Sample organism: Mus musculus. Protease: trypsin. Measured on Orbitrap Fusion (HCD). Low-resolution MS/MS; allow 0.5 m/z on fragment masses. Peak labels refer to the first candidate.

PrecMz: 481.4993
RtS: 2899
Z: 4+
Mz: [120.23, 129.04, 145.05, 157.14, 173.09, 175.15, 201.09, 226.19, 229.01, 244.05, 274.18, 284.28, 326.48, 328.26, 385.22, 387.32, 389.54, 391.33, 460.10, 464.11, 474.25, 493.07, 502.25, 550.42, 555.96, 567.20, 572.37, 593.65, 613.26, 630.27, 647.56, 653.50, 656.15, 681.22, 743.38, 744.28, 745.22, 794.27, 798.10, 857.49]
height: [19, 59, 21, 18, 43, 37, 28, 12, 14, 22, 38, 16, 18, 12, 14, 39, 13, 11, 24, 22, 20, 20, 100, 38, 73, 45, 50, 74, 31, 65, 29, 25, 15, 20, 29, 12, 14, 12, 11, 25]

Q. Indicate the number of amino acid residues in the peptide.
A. Residue count: 16.

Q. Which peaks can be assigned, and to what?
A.
175.15 → y1 +R
274.18 → y2 +V
387.32 → y3 +L
502.25 → y4 +D
630.27 → y5 +Q
743.38 → y6 +L
857.49 → y7 +N
555.96 → y13(3+)
593.65 → y14(3+) +I
145.05 → b2 +GS
647.56 → b11(2+)
157.14 → y1-H2O
744.28 → y6 13C

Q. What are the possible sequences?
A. GSIDRM(+15.99)FDKNLQDLVR [99%]

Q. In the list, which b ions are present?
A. b2 and b11.